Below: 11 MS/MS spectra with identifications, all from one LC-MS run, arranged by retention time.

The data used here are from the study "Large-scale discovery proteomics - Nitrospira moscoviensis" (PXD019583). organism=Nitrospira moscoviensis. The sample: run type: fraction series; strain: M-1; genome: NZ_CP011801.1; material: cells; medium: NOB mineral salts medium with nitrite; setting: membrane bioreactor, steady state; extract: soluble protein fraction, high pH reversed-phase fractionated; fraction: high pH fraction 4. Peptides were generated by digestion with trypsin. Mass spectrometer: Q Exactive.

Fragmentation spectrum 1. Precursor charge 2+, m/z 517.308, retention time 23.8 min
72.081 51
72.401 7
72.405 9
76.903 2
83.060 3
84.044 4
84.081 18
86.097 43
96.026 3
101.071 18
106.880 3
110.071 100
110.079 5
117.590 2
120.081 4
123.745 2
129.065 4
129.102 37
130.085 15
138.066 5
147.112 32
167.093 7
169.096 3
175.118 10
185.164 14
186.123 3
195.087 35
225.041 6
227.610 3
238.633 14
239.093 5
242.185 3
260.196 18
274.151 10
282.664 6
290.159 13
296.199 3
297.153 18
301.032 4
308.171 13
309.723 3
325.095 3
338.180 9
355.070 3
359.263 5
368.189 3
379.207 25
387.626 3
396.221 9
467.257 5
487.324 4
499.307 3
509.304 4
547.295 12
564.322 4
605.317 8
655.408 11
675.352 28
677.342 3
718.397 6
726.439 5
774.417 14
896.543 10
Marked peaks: imm V = 72.081, imm Q-NH3 = 84.044, imm K-NH3 = 84.081, imm L/I = 86.097, imm Q = 101.071, imm H = 110.071, y1-H2O = 129.102, y1-NH3 = 130.085, y1 = 147.112, a2 = 167.093, internal-AP = 169.096, b2 = 195.087, b5²⁺ = 238.633, y2-H2O = 242.185, y2 = 260.196, b6²⁺ = 274.151, b3-H2O = 290.159, internal-PAQ = 297.153, b3 = 308.171, b7²⁺ = 338.180, y3 = 359.263, internal-APAQ = 368.189, b4 = 379.207, internal-PAQV = 396.221, y4 = 487.324, internal-PAQVL = 509.304, b6 = 547.295, y6 = 655.408, b7 = 675.352, y7 = 726.439, b8 = 774.417, y9 = 896.543
Candidate: HGLAPAQVLK - 0.99

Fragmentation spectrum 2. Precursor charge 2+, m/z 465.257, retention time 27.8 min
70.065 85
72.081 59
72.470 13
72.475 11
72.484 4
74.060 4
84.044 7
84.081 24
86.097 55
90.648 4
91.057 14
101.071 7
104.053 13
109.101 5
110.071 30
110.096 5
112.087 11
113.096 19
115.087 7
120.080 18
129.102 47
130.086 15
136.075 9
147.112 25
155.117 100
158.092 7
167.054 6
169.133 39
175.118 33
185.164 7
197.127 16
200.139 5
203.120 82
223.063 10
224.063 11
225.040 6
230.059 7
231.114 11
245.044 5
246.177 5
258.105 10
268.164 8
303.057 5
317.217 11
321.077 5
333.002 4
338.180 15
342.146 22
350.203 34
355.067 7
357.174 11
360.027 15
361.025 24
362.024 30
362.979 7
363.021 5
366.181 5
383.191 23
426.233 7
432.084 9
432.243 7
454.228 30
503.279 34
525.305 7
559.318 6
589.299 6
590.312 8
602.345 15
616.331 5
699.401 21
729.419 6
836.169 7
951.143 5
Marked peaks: imm P = 70.065, imm V = 72.081, imm K-NH3 = 84.081, imm M = 104.053, y1-H2O = 129.102, y1-NH3 = 130.086, y1 = 147.112, a2 = 203.120, b2 = 231.114, y2 = 246.177, internal-ADA = 258.105, internal-PVA = 268.164, y3 = 317.217, y7²⁺ = 350.203, internal-VADA = 357.174, internal-PVAD = 383.191, y4 = 432.243, internal-PVADA = 454.228, y5 = 503.279, y6 = 602.345, y7 = 699.401
Candidate: VMPVADAVK - 0.99

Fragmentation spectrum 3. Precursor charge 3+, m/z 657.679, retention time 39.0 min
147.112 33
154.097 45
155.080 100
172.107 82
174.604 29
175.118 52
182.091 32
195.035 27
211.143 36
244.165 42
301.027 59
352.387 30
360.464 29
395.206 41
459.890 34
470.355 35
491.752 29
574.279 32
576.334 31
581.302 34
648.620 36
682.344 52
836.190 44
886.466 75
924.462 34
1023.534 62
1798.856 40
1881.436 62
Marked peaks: internal-PG = 155.080, a2 = 172.107, y1 = 175.118, b2-H2O = 182.091, y3 = 395.206, y10²⁺ = 576.334, y5 = 581.302, y6 = 682.344, y16²⁺ = 886.466, y8 = 924.462, y9 = 1023.534
Candidate: QAPGTVEHKVEITSVYGR - 0.90

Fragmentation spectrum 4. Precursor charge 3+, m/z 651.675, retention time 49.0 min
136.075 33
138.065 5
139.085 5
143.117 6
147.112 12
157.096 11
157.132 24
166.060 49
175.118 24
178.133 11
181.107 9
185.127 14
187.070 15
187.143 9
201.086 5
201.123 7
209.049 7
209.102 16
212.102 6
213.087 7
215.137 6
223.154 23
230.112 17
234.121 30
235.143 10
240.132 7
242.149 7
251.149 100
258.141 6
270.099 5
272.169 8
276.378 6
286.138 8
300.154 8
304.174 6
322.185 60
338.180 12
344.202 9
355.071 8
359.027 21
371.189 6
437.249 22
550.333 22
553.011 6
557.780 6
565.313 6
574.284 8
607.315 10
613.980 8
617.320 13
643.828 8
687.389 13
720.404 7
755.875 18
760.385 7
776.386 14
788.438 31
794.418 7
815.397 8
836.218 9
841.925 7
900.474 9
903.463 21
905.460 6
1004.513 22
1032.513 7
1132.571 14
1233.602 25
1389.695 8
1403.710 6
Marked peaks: imm Y = 136.075, internal-GV = 157.096, internal-AI-CO = 157.132, y1 = 175.118, internal-HA-CO = 181.107, internal-AI = 185.127, internal-EG = 187.070, internal-VT = 201.123, internal-HA = 209.102, internal-TQ-H2O = 212.102, a2 = 223.154, internal-TQ = 230.112, internal-GVT-H2O = 240.132, b2 = 251.149, internal-GVT = 258.141, internal-EGV = 286.138, internal-IEG = 300.154, b3-H2O = 304.174, b3 = 322.185, y2 = 338.180, y5²⁺ = 344.202, internal-AIEG = 371.189, y3 = 437.249, y4 = 550.333, y9-H2O²⁺ = 557.780, b11-H2O²⁺ = 574.284, y16³⁺ = 613.980, y10²⁺ = 617.320, y5 = 687.389, b7 = 720.404, y6 = 788.438, y7 = 903.463, y8 = 1004.513, y9 = 1132.571, y10 = 1233.602, y12 = 1389.695
Candidate: IHAIEGVTQTDTHLVYR - 0.99

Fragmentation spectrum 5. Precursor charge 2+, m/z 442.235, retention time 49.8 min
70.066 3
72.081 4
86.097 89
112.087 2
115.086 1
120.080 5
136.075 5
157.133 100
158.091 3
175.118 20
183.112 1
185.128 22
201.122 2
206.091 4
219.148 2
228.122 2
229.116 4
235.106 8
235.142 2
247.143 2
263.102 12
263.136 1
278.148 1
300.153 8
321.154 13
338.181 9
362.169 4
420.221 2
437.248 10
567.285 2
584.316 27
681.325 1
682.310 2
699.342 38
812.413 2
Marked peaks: imm V = 72.081, imm L/I = 86.097, imm R-NH3 = 112.087, imm F = 120.080, imm Y = 136.075, a2 = 157.133, y1-NH3 = 158.091, y1 = 175.118, b2 = 185.128, internal-LD-CO = 201.122, internal-FV-CO = 219.148, internal-LD = 229.116, internal-DF-CO = 235.106, internal-VY-CO = 235.142, internal-FV = 247.143, internal-DF = 263.102, internal-VY = 263.136, b3 = 300.153, y2-NH3 = 321.154, y2 = 338.181, internal-DFV = 362.169, y3-NH3 = 420.221, y3 = 437.248, y4-NH3 = 567.285, y4 = 584.316, y5-H2O = 681.325, y5-NH3 = 682.310, y5 = 699.342
Candidate: ALDFVYR - 0.99

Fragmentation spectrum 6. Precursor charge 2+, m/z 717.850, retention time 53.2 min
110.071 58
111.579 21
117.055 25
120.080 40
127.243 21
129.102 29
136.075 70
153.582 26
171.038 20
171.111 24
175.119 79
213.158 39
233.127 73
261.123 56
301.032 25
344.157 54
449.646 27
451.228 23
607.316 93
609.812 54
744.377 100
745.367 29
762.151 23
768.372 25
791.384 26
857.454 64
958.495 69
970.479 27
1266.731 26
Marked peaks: imm H = 110.071, imm F = 120.080, imm Y = 136.075, y1 = 175.119, internal-PY-CO = 233.127, internal-PY = 261.123, y3 = 451.228, y5 = 607.316, y10²⁺ = 609.812, y6 = 744.377, y7 = 857.454, y8 = 958.495
Candidate: TDPYTLHGVFER - 0.99

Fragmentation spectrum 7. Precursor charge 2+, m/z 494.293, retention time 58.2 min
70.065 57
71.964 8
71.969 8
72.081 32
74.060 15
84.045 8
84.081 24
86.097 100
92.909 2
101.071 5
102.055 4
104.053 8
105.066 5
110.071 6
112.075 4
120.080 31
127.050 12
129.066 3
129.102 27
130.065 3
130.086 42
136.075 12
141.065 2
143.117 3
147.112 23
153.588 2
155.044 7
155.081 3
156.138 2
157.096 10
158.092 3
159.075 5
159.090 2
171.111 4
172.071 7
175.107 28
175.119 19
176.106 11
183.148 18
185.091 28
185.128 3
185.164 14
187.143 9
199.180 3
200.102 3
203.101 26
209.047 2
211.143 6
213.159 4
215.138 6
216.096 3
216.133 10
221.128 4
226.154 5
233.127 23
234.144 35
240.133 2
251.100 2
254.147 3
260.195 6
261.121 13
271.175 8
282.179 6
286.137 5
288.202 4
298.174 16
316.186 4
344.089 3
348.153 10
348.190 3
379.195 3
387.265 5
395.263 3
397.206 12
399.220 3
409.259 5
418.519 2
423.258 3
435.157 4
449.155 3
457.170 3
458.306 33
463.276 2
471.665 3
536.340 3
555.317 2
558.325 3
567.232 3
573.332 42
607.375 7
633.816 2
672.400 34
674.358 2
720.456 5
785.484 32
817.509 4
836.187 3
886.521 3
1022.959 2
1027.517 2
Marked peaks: imm V = 72.081, a1 = 74.060, imm L/I = 86.097, internal-AV-CO = 143.117, y1-NH3 = 158.092, internal-AV = 171.111, a2 = 175.107, y1 = 175.119, b2-H2O = 185.091, internal-LV-CO = 185.164, internal-TL-CO = 187.143, b2 = 203.101, internal-LV = 213.159, internal-TL = 215.138, y2-NH3 = 271.175, internal-VDA = 286.137, y2 = 288.202, b3-H2O = 298.174, b3 = 316.186, y3 = 387.265, internal-LVDA = 399.220, y4 = 458.306, y5-H2O = 555.317, y5 = 573.332, y6 = 672.400, y7 = 785.484, y8 = 886.521
Candidate: TTLVDAVLR - 0.99

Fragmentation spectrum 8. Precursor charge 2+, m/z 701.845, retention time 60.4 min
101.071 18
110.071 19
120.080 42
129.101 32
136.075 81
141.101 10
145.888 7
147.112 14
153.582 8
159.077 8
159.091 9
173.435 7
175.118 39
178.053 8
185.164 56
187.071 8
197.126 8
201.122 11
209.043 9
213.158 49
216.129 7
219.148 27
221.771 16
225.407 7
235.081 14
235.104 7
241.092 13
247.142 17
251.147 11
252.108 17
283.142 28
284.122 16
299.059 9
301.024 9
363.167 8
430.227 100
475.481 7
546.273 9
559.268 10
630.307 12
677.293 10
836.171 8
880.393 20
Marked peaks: imm F = 120.080, y1-H2O = 129.101, imm Y = 136.075, y1 = 147.112, internal-GE-CO = 159.077, a2 = 185.164, internal-GE = 187.071, b2 = 213.158, internal-FS = 235.104, internal-EPG = 284.122, y4 = 430.227, y5 = 559.268, y6 = 630.307, y8 = 880.393
Candidate: LVYFSYAEPGEK - 0.99

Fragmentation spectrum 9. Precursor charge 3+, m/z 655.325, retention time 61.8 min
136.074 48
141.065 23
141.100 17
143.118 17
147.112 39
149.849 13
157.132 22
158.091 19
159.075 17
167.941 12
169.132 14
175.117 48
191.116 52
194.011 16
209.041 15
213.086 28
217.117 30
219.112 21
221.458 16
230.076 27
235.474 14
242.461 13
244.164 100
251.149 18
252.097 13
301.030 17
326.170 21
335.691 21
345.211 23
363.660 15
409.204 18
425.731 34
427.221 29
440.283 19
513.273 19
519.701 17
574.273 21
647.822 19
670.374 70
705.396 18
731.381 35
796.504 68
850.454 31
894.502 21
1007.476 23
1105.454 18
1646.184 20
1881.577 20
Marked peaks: y1 = 147.112, a2 = 191.116, b2 = 219.112, y2 = 244.164, internal-PDL = 326.170, y6²⁺ = 335.691, y3 = 345.211, y4-H2O = 440.283, internal-LREN = 513.273, b10-H2O²⁺ = 574.273, y6 = 670.374, b6 = 731.381
Candidate: AFLRENFEGTEPDLTPK - 0.90

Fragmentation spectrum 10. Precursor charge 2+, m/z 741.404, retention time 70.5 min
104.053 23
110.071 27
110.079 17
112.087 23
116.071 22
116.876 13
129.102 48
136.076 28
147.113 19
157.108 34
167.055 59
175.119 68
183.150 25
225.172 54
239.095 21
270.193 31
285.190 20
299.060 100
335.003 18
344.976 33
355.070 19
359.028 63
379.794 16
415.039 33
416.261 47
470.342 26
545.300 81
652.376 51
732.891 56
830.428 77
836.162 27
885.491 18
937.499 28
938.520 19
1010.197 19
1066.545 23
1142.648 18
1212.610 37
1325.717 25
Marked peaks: imm R-NH3 = 112.087, y1-H2O = 157.108, y1 = 175.119, b2 = 270.193, y4 = 416.261, y5 = 545.300, b6 = 652.376, precursor-NH3²⁺ = 732.891, y8 = 830.428, b9 = 937.499, b10 = 1066.545, y12 = 1212.610, y13 = 1325.717
Candidate: RIPGLDAVDEAIGR - 0.90

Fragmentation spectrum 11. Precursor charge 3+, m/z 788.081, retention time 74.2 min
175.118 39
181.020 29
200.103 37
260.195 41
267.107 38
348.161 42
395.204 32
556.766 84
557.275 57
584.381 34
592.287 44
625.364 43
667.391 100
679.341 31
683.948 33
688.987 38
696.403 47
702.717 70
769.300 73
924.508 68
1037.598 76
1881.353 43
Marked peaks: internal-GAA = 200.103, y2 = 260.195, internal-HE = 267.107, b12²⁺ = 556.766, b13²⁺ = 592.287, y5 = 625.364, b7 = 667.391, y6 = 696.403, y8 = 924.508, y9 = 1037.598
Candidate: TGGRPVVSGEDGAAALEVAHEVLK - 0.90